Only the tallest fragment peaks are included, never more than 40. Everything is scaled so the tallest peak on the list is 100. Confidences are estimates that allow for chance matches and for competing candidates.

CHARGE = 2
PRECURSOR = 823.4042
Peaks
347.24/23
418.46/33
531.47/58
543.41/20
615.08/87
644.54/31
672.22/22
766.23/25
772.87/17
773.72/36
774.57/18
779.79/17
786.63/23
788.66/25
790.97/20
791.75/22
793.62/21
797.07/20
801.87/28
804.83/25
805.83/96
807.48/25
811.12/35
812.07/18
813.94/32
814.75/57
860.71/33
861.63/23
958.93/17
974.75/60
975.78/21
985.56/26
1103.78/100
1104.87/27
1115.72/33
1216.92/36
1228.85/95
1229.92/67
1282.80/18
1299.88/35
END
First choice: DGQELENSEILATAR [99%]
Modified residues: none
Precursor error: -1.0 ppm
Matched intensity: 63%
Neutral mass: 1644.794 Da
Order not fixed by the main ion series: G2-E4, T13-R15
Peak labels: 1103.78 y10 | 1228.85 b11 | 1229.92 b11 iso1 | 974.75 y9 | 531.47 y5 | 814.75 precursor-H2O 2+ | 1216.92 y11 | 773.72 y7 | 1299.88 b12 | 1115.72 b10 | 860.71 y8 | 418.46 y4 | 644.54 y6 | 1104.87 y10 iso1 | 985.56 b9-NH3 | 766.23 y14 2+ | 347.24 y3 | 861.63 y8 iso1 | 786.63 b7 | 975.78 y9 iso1 | 543.41 b5 | 1282.80 b12-NH3 | 774.57 y7 iso1

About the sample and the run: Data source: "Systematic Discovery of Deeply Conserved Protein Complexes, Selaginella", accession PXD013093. The sample derives from Selaginella moellendorffii. Conditions of this sample: run type: fraction series; material: green tissue; extract: native protein extract, size exclusion chromatography; fraction: SEC fraction 06. Digested with trypsin. Analysis was carried out on Orbitrap Fusion Lumos. Low-resolution MS/MS; allow 0.5 m/z on fragment masses.